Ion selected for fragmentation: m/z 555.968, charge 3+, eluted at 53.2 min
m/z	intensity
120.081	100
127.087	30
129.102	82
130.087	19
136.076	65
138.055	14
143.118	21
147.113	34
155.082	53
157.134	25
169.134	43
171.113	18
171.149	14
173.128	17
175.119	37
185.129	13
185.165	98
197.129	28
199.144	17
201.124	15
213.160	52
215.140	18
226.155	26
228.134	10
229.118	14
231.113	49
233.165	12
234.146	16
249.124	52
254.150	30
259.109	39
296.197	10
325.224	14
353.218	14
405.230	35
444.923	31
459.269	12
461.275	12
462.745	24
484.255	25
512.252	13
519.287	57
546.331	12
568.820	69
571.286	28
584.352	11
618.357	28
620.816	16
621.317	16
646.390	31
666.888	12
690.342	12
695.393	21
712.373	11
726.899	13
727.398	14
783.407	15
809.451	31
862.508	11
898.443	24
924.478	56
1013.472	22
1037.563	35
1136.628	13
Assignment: EFGPVVIDYGKVQSK (near certain)
Elemental formula: C77H120N18O23
Calculated monoisotopic mass: 1664.8774 Da
Explained intensity: 72%
Bond coverage: 11 of 14
Neutral mass: 1664.882 Da
Order not shown by the fragments: E1-F2, G10-K11, V12-Q13
What each peak is:
147.113 → y1
234.146 → y2
461.275 → y4
646.390 → y6
809.451 → y7
405.230 → y7(2+)
924.478 → y8
462.745 → y8(2+)
1037.563 → y9
519.287 → y9(2+)
1136.628 → y10
568.820 → y10(2+)
618.357 → y11(2+)
666.888 → y12(2+)
444.923 → y12(3+)
695.393 → y13(2+)
129.102 → y1-H2O
130.087 → y1-NH3
259.109 → b2-H2O
512.252 → b5-H2O
249.124 → a2
127.087 → GP-CO internal
155.082 → GP internal
169.134 → PV-CO internal
171.149 → VV-CO internal
185.165 → VI-CO internal
197.129 → PV internal
199.144 → VV internal
201.124 → ID-CO internal
213.160 → VI internal
228.134 → VQ internal
229.118 → ID internal
254.150 → GPV internal
296.197 → PVV internal
353.218 → GPVV internal
120.081 → immonium F
136.076 → immonium Y

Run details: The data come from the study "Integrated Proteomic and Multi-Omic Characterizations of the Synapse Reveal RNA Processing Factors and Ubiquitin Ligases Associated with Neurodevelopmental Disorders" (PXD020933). The study covers Homo sapiens and Mus musculus. Sample conditions: strain: hiPSC-derived induced neurons; material: induced neurons; time: 3 weeks; extract: postsynaptic density fraction. Digested with trypsin. Which instrument and fragmentation? Q Exactive and HCD.